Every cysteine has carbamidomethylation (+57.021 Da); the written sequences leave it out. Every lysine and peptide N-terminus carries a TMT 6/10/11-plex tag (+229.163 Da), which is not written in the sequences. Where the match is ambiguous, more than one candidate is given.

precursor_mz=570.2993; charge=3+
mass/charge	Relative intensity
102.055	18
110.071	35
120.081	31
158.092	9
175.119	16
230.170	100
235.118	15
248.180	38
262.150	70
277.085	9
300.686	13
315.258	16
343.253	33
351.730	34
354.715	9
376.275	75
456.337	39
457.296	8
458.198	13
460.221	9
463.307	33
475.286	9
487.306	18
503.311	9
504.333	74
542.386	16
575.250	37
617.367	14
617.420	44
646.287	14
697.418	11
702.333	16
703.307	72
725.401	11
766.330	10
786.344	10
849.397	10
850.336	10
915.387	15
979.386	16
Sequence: DDDAGM(ox)ELLQK 99%
Mods: oxidation on M6
Error: +0.3 ppm
Intensity explained: 49%
Bond coverage: 9 of 10
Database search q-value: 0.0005
Protein: Stromelysin-1 (Mmp3, P28862)
Protein's organism: Mus musculus
Ions assigned:
ion	m/z
immonium E	102.055
intact tag	230.170
y_1	376.275
b_2	460.221
y_2-NH3	487.306
y_2	504.333
b_3	575.250
y_3	617.420
b_4	646.287
b_5	703.307
b_6-CH4SO	786.344
b_6	850.336
b_7-CH4SO	915.387
b_7	979.386

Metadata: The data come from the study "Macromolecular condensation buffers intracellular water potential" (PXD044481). Sample from Mus musculus. Sample details: material: primary lung fibroblasts; tmt channels: control, hypoosmotic, hyperosmotic, low temperature, high temperature (duplicates) mixed in one run. The peptides come from proteins digested with trypsin. These are HCD spectra acquired on Q Exactive.